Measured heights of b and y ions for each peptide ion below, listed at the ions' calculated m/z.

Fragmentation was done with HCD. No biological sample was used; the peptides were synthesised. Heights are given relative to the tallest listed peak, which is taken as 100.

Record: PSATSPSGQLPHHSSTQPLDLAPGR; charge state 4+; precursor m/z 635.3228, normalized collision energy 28
(165.100, 4%) (y3++)
(175.119, 8%) (y1+)
(185.092, 8%) (b2+)
(256.129, 8%) (b3+)
(257.161, 2%) (y5++)
(329.193, 55%) (y3+)
(357.177, 6%) (b4+)
(400.230, 37%) (y4+)
(419.743, 62%) (y8++)
(444.209, 9%) (b5+)
(491.236, 2%) (b15+++)
(513.314, 36%) (y5+)
(524.918, 9%) (b16+++)
(541.262, 2%) (b6+)
(567.604, 47%) (b17+++)
(599.955, 7%) (b18+++)
(628.341, 100%) (y6+)
(637.650, 3%) (b19+++)
(637.666, 3%) (y18+++)
(649.318, 2%) (b13++)
(675.992, 29%) (b20+++)
(692.834, 3%) (b14++)
(699.027, 4%) (y20+++)
(736.350, 6%) (b15++)
(741.425, 13%) (y7+)
(785.400, 8%) (y23+++)
(786.874, 14%) (b16++)
(806.913, 4%) (y15++)
(813.374, 18%) (b9+)
(814.410, 6%) (y24+++)
(838.478, 43%) (y8+)
(850.903, 74%) (b17++)
(926.458, 5%) (b10+)
(955.995, 3%) (y18++)
(1013.485, 9%) (b20++)

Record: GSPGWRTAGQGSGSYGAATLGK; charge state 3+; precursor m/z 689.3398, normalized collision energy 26
(145.061, 4%) (b2+)
(147.113, 2%) (y1+)
(204.134, 4%) (y2+)
(299.135, 1%) (b4+)
(317.218, 3%) (y3+)
(390.716, 3%) (y8++)
(418.266, 3%) (y4+)
(485.214, 2%) (b5+)
(489.303, 3%) (y5+)
(499.744, 6%) (b10++)
(506.259, 1%) (y11++)
(528.255, 4%) (b11++)
(560.340, 3%) (y6+)
(571.771, 6%) (b12++)
(617.362, 21%) (y7+)
(627.310, 2%) (y14++)
(641.315, 100%) (b6+)
(643.797, 3%) (b14++)
(725.329, 1%) (b15++)
(742.363, 2%) (b7+)
(780.425, 12%) (y8+)
(791.403, 5%) (y17++)
(813.400, 3%) (b8+)
(867.457, 6%) (y9+)
(870.422, 3%) (b9+)
(875.401, 3%) (b19++)
(884.442, 7%) (y18++)
(912.953, 13%) (y19++)
(924.479, 12%) (y10+)
(961.479, 25%) (y20++)
(998.480, 4%) (b10+)
(1011.511, 4%) (y11+)
(1055.502, 3%) (b11+)
(1068.532, 8%) (y12+)
(1142.534, 1%) (b12+)

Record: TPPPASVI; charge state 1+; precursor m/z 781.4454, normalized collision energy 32
(199.108, 17%) (b2+)
(231.170, 1%) (y2+)
(296.160, 13%) (b3+)
(318.202, 1%) (y3+)
(393.213, 1%) (b4+)
(464.250, 4%) (b5+)
(486.292, 12%) (y5+)
(551.282, 3%) (b6+)
(583.345, 100%) (y6+)
(650.351, 4%) (b7+)
(680.398, 34%) (y7+)

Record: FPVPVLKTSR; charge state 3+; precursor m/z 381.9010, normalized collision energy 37
(175.119, 16%) (y1+)
(245.128, 8%) (b2+)
(246.150, 2%) (y4++)
(262.151, 7%) (y2+)
(302.692, 5%) (y5++)
(344.197, 3%) (b3+)
(352.227, 8%) (y6++)
(363.199, 42%) (y3+)
(400.753, 45%) (y7++)
(441.250, 1%) (b4+)
(491.294, 47%) (y4+)
(604.378, 100%) (y5+)
(703.446, 33%) (y6+)
(800.499, 62%) (y7+)
(899.567, 1%) (y8+)

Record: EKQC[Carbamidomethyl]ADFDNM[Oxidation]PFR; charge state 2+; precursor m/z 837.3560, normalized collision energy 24
(258.145, 28%) (b2+)
(386.203, 98%) (b3+)
(419.240, 100%) (y3+)
(566.276, 32%) (y4+)
(617.271, 30%) (b5+)
(680.318, 95%) (y5+)
(708.787, 96%) (y11++)
(732.298, 70%) (b6+)
(795.345, 32%) (y6+)
(942.414, 88%) (y7+)
(994.393, 53%) (b8+)
(1057.441, 48%) (y8+)
(1128.478, 67%) (y9+)
(1288.509, 91%) (y10+)
(1416.567, 87%) (y11+)

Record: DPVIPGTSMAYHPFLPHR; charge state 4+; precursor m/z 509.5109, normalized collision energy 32
(137.082, 1%) (y3+++)
(175.119, 15%) (y1+)
(205.119, 4%) (y3++)
(213.087, 16%) (b2+)
(312.155, 71%) (b3+)
(379.870, 2%) (y9+++)
(383.722, 33%) (y6++)
(409.231, 35%) (y3+)
(423.550, 2%) (y10+++)
(425.239, 32%) (b4+)
(452.251, 18%) (y7++)
(452.561, 1%) (y11+++)
(522.315, 13%) (y4+)
(533.783, 7%) (y8++)
(537.601, 22%) (y14+++)
(569.301, 40%) (y9++)
(579.314, 6%) (b6+)
(634.821, 28%) (y10++)
(669.383, 10%) (y5+)
(678.338, 24%) (y11++)
(680.361, 3%) (b7+)
(728.861, 7%) (y12++)
(757.361, 14%) (b14++)
(757.372, 14%) (y13++)
(766.436, 100%) (y6+)
(805.898, 5%) (y14++)
(903.495, 10%) (y7+)
(1066.558, 3%) (y8+)
(1137.595, 2%) (y9+)
(1268.636, 1%) (y10+)

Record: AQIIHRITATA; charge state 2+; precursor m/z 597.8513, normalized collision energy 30
(191.103, 17%) (y2+)
(200.103, 100%) (b2+)
(262.140, 3%) (y3+)
(313.187, 51%) (b3+)
(360.219, 9%) (b6++)
(363.187, 2%) (y4+)
(385.219, 9%) (y7++)
(416.761, 5%) (b7++)
(426.271, 5%) (b4+)
(441.761, 14%) (y8++)
(467.285, 27%) (b8++)
(498.303, 22%) (y9++)
(502.804, 26%) (b9++)
(553.327, 37%) (b10++)
(562.333, 12%) (y10++)
(563.330, 6%) (b5+)
(632.373, 19%) (y6+)
(719.431, 5%) (b6+)
(769.432, 60%) (y7+)
(832.515, 7%) (b7+)
(882.516, 60%) (y8+)
(933.563, 5%) (b8+)
(995.600, 43%) (y9+)
(1004.600, 7%) (b9+)